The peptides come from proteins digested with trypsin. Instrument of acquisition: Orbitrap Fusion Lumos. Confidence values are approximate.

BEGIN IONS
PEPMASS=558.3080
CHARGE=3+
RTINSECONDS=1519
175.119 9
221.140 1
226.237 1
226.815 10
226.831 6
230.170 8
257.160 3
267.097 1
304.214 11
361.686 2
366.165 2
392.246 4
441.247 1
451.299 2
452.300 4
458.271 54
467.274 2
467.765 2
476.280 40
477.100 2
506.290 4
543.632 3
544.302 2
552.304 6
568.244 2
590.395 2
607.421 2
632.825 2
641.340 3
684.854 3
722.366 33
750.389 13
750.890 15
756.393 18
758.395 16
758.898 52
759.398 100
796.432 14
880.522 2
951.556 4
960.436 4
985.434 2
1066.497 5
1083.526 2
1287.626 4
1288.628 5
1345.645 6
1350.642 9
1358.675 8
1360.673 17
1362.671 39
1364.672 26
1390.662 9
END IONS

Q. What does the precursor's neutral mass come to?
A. 1671.902 Da = 3 × (m/z − 1.00728).

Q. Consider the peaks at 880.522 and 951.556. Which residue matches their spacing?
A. Observed difference: 71.034. Matching residue: alanine (A). Residue mass: 71.037.

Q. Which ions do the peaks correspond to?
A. 175.119 -> y1, 607.421 -> y2, 304.214 -> y2++, 880.522 -> y5, 951.556 -> y6, 476.280 -> y6++, 641.340 -> y9++, 392.246 -> b1, 506.290 -> b2, 722.366 -> b4, 1066.497 -> b8, 590.395 -> y2-NH3, 467.274 -> y6-H2O++, 467.765 -> y6-NH3++, 632.825 -> y9-NH3++, 552.304 -> prec-H2O+++

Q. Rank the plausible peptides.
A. {"(+304.21)-SNTDASGEK(+304.21)R": "very strong, 99%"}

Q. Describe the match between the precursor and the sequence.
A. The theoretical m/z is 558.3085, which gives an error of -0.9 ppm.